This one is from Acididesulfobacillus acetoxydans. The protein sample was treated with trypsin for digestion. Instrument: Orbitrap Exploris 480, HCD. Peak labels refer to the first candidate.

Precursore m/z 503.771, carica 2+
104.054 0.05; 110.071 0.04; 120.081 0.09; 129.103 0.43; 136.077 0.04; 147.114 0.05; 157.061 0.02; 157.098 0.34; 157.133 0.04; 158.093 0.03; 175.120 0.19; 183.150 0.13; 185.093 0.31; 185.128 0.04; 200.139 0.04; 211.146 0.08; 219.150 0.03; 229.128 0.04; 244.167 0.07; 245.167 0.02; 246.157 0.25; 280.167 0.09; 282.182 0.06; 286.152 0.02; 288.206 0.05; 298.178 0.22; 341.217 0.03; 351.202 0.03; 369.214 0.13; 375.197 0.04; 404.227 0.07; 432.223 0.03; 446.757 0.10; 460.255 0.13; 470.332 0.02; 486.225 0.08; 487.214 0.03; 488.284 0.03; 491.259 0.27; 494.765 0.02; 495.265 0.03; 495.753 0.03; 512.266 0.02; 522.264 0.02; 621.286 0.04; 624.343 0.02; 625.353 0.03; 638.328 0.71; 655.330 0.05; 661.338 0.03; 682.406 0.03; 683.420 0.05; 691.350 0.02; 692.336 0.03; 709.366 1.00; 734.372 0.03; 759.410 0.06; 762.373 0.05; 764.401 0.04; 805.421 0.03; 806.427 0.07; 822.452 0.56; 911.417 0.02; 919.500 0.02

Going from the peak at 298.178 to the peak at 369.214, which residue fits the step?
The gap amounts to 71.036; the matching residue is alanine (A) at residue mass 71.037.

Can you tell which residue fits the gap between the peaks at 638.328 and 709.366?
The gap equals 71.038 and corresponds to alanine (A), which has a residue mass of 71.037.

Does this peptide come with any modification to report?
None.

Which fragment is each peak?
y1 175.12
y3 404.23
y4 491.26
y5 638.33
y6 709.37
y7 822.45
y8 919.50
y8^2 460.26
b2 185.09
b3 298.18
b4 369.21
y1-NH3 158.09
y2-NH3 286.15
y6-H2O 691.35
y6-NH3 692.34
y7-NH3 805.42
b3-H2O 280.17
b4-H2O 351.20
a2 157.10
precursor-H2O^2 494.77
int LA-CO 157.13
int PL-CO 183.15
int LA 185.13
int PL 211.15
int PLA 282.18
imm. F 120.08
precursor-H2O^2 iso1 495.27

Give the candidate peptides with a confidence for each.
SPLAFSTQR
Probability: 99%
Also possible: n/a

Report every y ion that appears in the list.
y1, y3, y4, y5, y6, y7 and y8.